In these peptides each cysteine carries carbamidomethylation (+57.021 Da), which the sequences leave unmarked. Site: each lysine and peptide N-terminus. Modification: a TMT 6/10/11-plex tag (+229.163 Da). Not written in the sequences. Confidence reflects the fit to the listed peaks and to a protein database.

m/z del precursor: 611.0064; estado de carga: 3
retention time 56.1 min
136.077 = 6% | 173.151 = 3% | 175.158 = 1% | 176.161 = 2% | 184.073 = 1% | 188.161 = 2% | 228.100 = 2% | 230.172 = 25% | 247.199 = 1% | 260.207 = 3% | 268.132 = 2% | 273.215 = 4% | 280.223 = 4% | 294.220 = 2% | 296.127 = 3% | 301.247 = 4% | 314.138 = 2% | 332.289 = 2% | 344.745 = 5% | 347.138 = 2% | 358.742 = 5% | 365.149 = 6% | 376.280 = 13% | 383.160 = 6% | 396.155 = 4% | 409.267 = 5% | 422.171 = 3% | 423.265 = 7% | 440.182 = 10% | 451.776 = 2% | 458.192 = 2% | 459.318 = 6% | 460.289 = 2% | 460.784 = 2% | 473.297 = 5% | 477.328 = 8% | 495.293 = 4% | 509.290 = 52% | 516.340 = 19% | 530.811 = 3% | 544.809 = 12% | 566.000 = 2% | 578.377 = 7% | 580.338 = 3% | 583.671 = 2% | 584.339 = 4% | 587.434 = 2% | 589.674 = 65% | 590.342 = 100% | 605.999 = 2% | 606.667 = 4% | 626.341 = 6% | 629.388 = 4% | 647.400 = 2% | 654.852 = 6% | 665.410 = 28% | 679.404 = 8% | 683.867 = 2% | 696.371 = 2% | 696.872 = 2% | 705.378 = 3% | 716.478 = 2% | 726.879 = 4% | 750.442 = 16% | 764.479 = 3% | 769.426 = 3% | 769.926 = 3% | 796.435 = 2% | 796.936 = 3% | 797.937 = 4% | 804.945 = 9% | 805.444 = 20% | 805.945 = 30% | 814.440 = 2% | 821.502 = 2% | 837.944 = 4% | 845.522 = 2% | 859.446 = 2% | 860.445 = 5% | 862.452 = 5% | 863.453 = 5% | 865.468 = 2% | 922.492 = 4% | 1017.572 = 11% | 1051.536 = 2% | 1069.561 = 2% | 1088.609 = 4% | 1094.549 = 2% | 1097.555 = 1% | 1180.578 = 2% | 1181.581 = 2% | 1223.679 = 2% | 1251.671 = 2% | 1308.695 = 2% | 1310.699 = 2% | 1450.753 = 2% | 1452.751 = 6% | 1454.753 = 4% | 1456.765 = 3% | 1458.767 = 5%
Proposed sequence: KEEGDAYGM[Oxidation]K, probability 99%
Calculated monoisotopic mass: 1829.9802 Da
Intensity explained: 43%
Bonds covered: 9 of 9
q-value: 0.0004
From protein: Peptidoglycan-binding LysM (Dhaf_2242, B8FSR2)
Measured neutral mass: 1829.997 Da
Peaks accounted for: 136.077: imm. Y, 230.172: tag ion, 294.220: b1^2, 358.742: b2^2, 376.280: y1, 423.265: b3^2, 451.776: b4^2, 459.318: y2-CH4SO, 509.290: b5^2, 516.340: y3-CH4SO, 544.809: b6^2, 580.338: y3, 587.434: b1, 589.674: p-CH4SO^3, 626.341: b7^2, 654.852: b8^2, 679.404: y4-CH4SO, 716.478: b2, 750.442: y5-CH4SO, 814.440: y5, 845.522: b3, 865.468: y6-CH4SO, 922.492: y7-CH4SO, 1017.572: b5, 1051.536: y8-CH4SO, 1088.609: b6, 1180.578: y9-CH4SO, 1181.581: y9-CH4SO isotope, 1223.679: a7, 1251.671: b7, 1308.695: b8

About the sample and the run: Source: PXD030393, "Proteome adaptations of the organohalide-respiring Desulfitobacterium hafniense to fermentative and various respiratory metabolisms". Sample organism: Desulfitobacterium hafniense DCB-2. Experimental condition: strain: DCB-2; material: cells; extract: OFF-Gel peptide fraction; fraction: 04. Digestion: trypsin. MS/MS on Orbitrap Fusion Lumos, fragmentation by HCD.